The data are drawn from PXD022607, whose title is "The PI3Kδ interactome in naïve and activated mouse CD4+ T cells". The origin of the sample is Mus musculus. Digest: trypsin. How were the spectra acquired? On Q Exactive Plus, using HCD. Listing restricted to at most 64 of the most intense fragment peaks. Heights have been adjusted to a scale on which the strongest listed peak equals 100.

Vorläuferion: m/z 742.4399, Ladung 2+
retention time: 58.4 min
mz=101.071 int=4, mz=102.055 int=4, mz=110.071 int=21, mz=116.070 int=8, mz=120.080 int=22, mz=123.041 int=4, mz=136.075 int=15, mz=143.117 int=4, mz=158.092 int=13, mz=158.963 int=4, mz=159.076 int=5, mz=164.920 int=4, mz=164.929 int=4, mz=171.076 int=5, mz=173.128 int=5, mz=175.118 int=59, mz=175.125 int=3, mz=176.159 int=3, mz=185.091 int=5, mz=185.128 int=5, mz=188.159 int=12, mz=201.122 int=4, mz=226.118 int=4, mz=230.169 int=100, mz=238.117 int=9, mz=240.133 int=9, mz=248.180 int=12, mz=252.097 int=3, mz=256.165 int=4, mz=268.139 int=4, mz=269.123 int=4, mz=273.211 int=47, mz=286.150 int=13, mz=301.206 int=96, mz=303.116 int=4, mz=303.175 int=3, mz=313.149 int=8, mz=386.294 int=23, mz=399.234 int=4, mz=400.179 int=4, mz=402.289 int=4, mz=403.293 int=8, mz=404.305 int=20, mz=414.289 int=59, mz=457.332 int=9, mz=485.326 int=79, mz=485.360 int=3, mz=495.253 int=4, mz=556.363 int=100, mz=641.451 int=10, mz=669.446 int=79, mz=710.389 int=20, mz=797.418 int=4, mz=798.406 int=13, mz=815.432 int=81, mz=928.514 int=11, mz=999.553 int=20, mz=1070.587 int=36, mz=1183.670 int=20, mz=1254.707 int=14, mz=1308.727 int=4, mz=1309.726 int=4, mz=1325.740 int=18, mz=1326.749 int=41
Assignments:
  101.071 immonium Q
  158.092 y1-NH3
  159.076 int SA
  173.128 int SL-CO
  175.118 y1
  185.091 int PS
  185.128 int LA
  201.122 int SL
  230.169 whole tag
  256.165 int LAA
  273.211 a1
  286.150 y2-NH3
  301.206 b1
  303.175 y2
  313.149 int PSAG
  386.294 a2
  399.234 y3-NH3
  400.179 int PSAGS
  414.289 b2
  457.332 a3
  485.326 b3
  556.363 b4
  641.451 a5
  669.446 b5
  797.418 y8-H2O
  798.406 y8-NH3
  815.432 y8
  928.514 y9
  999.553 y10
  1070.587 y11
  1183.670 y12
Proposed sequence: [TMT6plex]-ALAALPSAGSLQR, near certain
Modifications: a TMT 6/10/11-plex tag on the N-terminus | Monoisotopic mass: 1482.8721 Da | Error: -4.6 ppm | Explained intensity: 75% | Taxon: Mus musculus | Precursor neutral mass: 1482.865 Da | Order not fixed by the main ion series: P6-L11